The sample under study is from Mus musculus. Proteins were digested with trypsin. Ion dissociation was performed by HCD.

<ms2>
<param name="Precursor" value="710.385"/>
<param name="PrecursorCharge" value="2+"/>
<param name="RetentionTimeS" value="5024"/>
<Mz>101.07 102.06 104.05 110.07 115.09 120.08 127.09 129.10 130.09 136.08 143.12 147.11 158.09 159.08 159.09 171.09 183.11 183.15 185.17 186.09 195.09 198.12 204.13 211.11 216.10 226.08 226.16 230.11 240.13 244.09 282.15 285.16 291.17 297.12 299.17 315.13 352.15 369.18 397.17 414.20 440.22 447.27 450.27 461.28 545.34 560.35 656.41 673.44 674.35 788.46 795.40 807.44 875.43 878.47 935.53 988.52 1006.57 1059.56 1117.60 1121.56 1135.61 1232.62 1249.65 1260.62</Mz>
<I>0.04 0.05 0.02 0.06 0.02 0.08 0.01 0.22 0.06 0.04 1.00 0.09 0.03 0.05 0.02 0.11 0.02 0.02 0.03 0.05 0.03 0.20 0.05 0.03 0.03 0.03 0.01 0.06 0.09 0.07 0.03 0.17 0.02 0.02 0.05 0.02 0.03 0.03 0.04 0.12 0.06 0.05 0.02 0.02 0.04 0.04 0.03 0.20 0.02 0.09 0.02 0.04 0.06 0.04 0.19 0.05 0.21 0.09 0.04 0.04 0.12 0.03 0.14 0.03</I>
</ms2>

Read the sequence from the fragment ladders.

With m/z 710.385 and charge 2+, the precursor has a neutral mass of 1418.755 Da.

Stepping through the y ions from the C-terminus, beginning from water plus a proton (19.018):
y1 147.11: +128.09 = K
y2 204.13: +57.02 = G
y3 291.17: +87.04 = S
y4 447.27: +156.10 = R
y5 560.35: +113.08 = L/I
y6 673.44: +113.09 = L/I
y7 788.46: +115.02 = D
y8 935.53: +147.07 = F
y9 1006.57: +71.04 = A
y10 1135.61: +129.04 = E
y11 1249.65: +114.04 = N
Delta (MH+ - last y): 170.11 = L/I with the terminal +57.02

Beginning at a proton (1.007), read the b ions from the N-terminus:
b2 285.16: +284.15 = a gap that may be Q + R (this step gives no order)
b3 414.20: +129.04 = E

The spectrum is assigned to [Carbamidomethyl]-INEAFDLLRSGK, calculated mass 1418.752 Da. The masses do not tell L from I, so that choice is not read from the ladders.

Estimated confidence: 85%
Fragment annotation: imm(E) = 102.06, imm(F) = 120.08, y1-H2O = 129.10, y1-NH3 = 130.09, a1 = 143.12, y1 = 147.11, y2 = 204.13, internal NE-CO = 216.10, internal NE-H2O = 226.08, internal NE = 244.09, b2 = 285.16, y3 = 291.17, internal NEA-H2O = 297.12, internal NEA = 315.13, b3-NH3 = 397.17, b3 = 414.20, y4 = 447.27, y5 = 560.35, y6-NH3 = 656.41, y6 = 673.44, y7 = 788.46, y8 = 935.53, y9 = 1006.57, y10-H2O = 1117.60, y10 = 1135.61, y11-NH3 = 1232.62, y11 = 1249.65